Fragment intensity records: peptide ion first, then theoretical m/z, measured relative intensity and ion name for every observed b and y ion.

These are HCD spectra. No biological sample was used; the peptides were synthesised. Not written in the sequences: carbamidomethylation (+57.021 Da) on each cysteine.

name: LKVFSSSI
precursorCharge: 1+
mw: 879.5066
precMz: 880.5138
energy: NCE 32
peak_mz: [132.102,219.134,242.186,306.166,341.255,393.198,488.323,540.266,575.355,639.335,662.387,749.419,767.430]
int: [70,170,1000,230,850,110,480,360,340,180,310,320,380]
label: ["y1","y2","b2","y3","b3","y4","b4","y5","b5","y6","b6","b7","y7"]

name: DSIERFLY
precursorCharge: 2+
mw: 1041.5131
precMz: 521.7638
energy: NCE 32
peak_mz: [182.081,203.066,295.165,301.151,374.685,420.734,598.335,601.294,727.377,748.362,840.461,861.446,927.493]
int: [690,180,100,40,10,30,270,310,1000,440,570,360,40]
label: ["y1","b2","y2","b5++","b6++","y6++","y4","b5","y5","b6","y6","b7","y7"]

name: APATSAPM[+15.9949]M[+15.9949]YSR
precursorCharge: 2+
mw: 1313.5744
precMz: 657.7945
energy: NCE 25
peak_mz: [169.097,175.119,240.134,262.151,341.182,408.673,425.214,428.214,444.191,487.707,499.251,538.231,572.250,573.750,622.276,719.285,816.338,887.375,974.407,1053.438,1075.455,1146.492]
int: [300,10,230,20,270,90,20,160,40,30,300,80,30,30,690,10,1000,340,550,10,350,310]
label: ["b2","y1","b3","y2","b4","y6++","y3","b5","y7++","y8++","b6","y9++","y4","y10++","y11++","y5","y6","y7","y8","b10","y9","y10"]

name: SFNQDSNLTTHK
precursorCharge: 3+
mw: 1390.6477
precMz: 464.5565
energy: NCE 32
peak_mz: [147.113,235.108,284.172,300.179,349.151,385.219,400.717,458.230,477.209,486.267,522.259,579.281,592.236,599.351,713.394,800.426,915.453]
int: [286,457,614,57,57,414,100,129,71,1000,71,186,57,386,257,457,872]
label: ["y1","b2","y2","y5++","b3","y3","y7++","y8++","b4","y4","y9++","y10++","b5","y5","y6","y7","y8"]

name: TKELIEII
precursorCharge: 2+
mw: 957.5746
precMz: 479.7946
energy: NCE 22
peak_mz: [132.102,230.150,245.186,357.705,359.193,374.229,414.247,472.277,487.313,585.361,714.403,729.439,827.487]
int: [740,80,350,160,30,90,110,110,30,250,1000,10,890]
label: ["y1","b2","y2","b6++","b3","y3","b7++","b4","y4","b5","b6","y6","b7"]

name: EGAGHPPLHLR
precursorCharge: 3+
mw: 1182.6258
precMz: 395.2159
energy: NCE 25
peak_mz: [175.119,187.071,213.135,288.203,318.203,366.729,425.262,435.259,452.189,463.770,499.288,527.799,538.346,635.399,732.452]
int: [70,20,170,140,150,1000,280,30,20,70,90,120,50,130,170]
label: ["y1","b2","y3++","y2","y5++","y6++","y3","y7++","b5","y8++","y9++","y10++","y4","y5","y6"]

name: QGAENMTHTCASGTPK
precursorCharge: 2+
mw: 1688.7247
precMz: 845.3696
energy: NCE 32
peak_mz: [147.113,186.087,244.166,257.124,489.267,595.768,720.334,821.382,869.357,958.441,1059.489,1190.529,1304.572,1446.574]
int: [100,70,1000,100,60,60,100,240,70,260,270,140,130,70]
label: ["y1","b2","y2","b3","y5","y11++","y7","y8","b8","y9","y10","y11","y12","b14"]

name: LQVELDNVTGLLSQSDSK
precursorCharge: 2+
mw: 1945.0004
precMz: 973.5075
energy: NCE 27
peak_mz: [147.113,234.145,242.150,341.218,349.172,436.204,470.261,564.262,583.345,651.294,698.372,738.881,764.378,803.402,812.415,852.936,877.463,911.483,916.965,934.484,1012.531,1035.532,1069.552,1134.600,1182.636,1248.643,1295.721,1363.670,1476.754,1605.797,1704.865]
int: [30,140,970,300,70,250,300,140,120,620,110,20,400,10,80,70,110,240,20,500,60,1000,40,190,70,270,50,450,290,270,260]
label: ["y1","y2","b2","b3","y3","y4","b4","y5","b5","y6","b6","y14++","y7","y15++","b7","y16++","y8","b8","y17++","y9","b9","y10","b10","y11","b11","y12","b12","y13","y14","y15","y16"]

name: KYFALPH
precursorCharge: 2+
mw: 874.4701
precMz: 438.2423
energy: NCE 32
peak_mz: [156.077,253.130,292.166,366.214,437.251,439.234,510.271,584.319,623.355,720.408]
int: [340,1000,30,60,50,20,30,120,80,10]
label: ["y1","y2","b2","y3","y4","b3","b4","y5","b5","b6"]

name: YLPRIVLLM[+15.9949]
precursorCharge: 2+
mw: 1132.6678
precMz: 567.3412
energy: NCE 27
peak_mz: [166.053,277.155,279.137,371.734,392.221,428.276,429.267,485.810,530.309,643.393,742.461,760.475,855.545,857.528,968.629,970.612]
int: [580,160,300,20,90,30,190,10,20,20,190,10,420,1000,480,20]
label: ["y1","b2","y2","b6++","y3","b7++","y7++","y8++","b4","b5","b6","y6","b7","y7","b8","y8"]

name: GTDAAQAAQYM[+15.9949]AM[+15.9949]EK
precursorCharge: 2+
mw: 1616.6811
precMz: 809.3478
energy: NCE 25
peak_mz: [147.113,159.076,274.103,276.155,345.140,416.178,423.191,494.228,544.236,601.763,615.273,637.281,641.263,672.800,686.310,730.313,804.327,814.369,932.385,977.432,1003.422,1074.459,1124.468,1195.505,1202.518,1273.555,1342.540,1344.592,1471.583]
int: [40,40,190,70,270,410,130,210,250,140,320,110,240,50,180,30,460,110,510,70,990,1000,50,20,540,270,20,30,30]
label: ["y1","b2","b3","y2","b4","b5","y3","y4","b6","y10++","b7","y11++","y5","y12++","b8","y13++","y6","b9","y7","b10","y8","y9","b11","b12","y10","y11","b13","y12","b14"]